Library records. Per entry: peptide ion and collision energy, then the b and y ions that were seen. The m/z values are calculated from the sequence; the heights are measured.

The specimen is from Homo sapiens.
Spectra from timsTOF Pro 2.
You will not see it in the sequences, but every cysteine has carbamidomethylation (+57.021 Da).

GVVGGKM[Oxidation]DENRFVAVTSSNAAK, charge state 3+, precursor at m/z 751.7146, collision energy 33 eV
678.34;465 y7
703.35;556 b13 2+
738.87;659 b14 2+
747.39;568 y14 2+
788.40;681 b15 2+
838.92;999 b16 2+
878.42;624 y16 2+
942.47;488 y17 2+
947.52;420 y10
982.98;818 b19 2+
999.49;601 y19 2+
1049.02;806 y20 2+

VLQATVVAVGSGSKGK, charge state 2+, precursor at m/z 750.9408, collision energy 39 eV
213.16;819 b2
332.23;359 y3
341.22;529 b3
412.26;470 b4
476.28;427 y5
513.30;410 b5
563.31;546 y6
612.37;410 b6
620.34;359 y7
711.44;418 b7
719.40;666 y8
782.48;563 b8
790.44;546 y9
881.55;495 b9
889.51;999 y10
938.57;427 b10
988.58;487 y11
1089.63;879 y12
1160.66;188 y13
1288.72;427 y14

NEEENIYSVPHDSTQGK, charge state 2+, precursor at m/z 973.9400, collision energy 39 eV
373.14;287 b3
502.18;616 b4
616.22;630 b5
729.30;862 b6
869.41;999 y8
892.37;315 b7
968.48;315 y9
979.40;903 b8
1055.51;383 y10
1078.47;588 b9
1218.57;315 y11

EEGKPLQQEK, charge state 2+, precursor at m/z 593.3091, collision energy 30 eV
259.09;206 b2
316.11;232 b3
404.21;298 y3
444.21;250 b4
532.27;215 y4
645.36;184 y5
654.35;127 b6
742.41;999 y6
870.50;329 y7
910.46;180 b8
927.53;272 y8
1039.51;162 b9

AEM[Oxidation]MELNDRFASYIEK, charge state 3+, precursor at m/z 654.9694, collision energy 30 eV
201.09;50 b2
276.16;59 y2
348.12;41 b3
389.24;52 y3
479.16;108 b4
507.27;69 y8 2+
552.30;52 y4
553.73;65 b9 2+
564.79;101 y9 2+
608.21;94 b5
621.81;291 y10 2+
627.27;36 b10 2+
639.33;75 y5
662.79;68 b11 2+
678.35;300 y11 2+
706.30;54 b12 2+
710.37;64 y6
721.29;64 b6
742.87;664 y12 2+
787.83;57 b13 2+
808.39;77 y13 2+
835.33;68 b7
844.38;43 b14 2+
857.44;30 y7
881.91;999 y14 2+
908.90;44 b15 2+
946.43;55 y15 2+
950.36;15 b8
1013.54;27 y8
1106.46;35 b9
1128.57;15 y9
1242.61;7 y10
1355.70;8 y11
1484.74;29 y12
1574.66;38 b13

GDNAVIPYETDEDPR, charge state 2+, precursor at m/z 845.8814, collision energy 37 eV
272.17;277 y2
287.10;282 b3
358.14;236 b4
457.20;979 b5
570.29;835 b6
667.34;328 b7
732.32;261 y6
861.36;56 y7
959.45;435 b9
1024.42;133 y8
1121.47;999 y9
1175.52;251 b11
1234.56;113 y10
1333.63;133 y11
1404.66;56 y12
1518.71;51 y13

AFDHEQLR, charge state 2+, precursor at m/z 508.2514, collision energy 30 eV
288.20;500 y2
416.26;633 y3
471.20;308 b4
545.30;824 y4
682.36;608 y5
728.30;483 b6
797.39;999 y6
841.38;117 b7
944.46;166 y7

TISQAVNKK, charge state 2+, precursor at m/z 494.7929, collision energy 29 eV
215.14;181 b2
275.21;249 y2
302.17;107 b3
389.25;335 y3
488.32;261 y4
501.27;175 b5
559.36;127 y5
687.41;175 y6
774.45;999 y7
887.53;62 y8

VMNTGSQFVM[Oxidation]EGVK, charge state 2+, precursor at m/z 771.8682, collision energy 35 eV
231.12;641 b2
246.18;414 y2
303.20;366 y3
345.16;447 b3
432.25;439 y4
446.21;625 b4
503.23;390 b5
579.28;520 y5
590.26;479 b6
678.35;382 y6
718.32;162 b7
825.42;999 y7
865.39;747 b8
953.48;520 y8
964.46;528 b9
1040.51;268 y9
1097.53;268 y10
1198.58;536 y11
1240.53;512 b11
1312.62;195 y12

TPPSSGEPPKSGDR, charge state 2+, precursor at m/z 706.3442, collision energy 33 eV
434.20;338 y4
470.22;370 b5
527.25;999 b6
562.29;644 y5
656.29;354 b7
756.40;709 y7
942.46;435 y9
1029.50;902 y10
1116.53;500 y11
1213.58;822 y12
1237.57;161 b13
1310.63;838 y13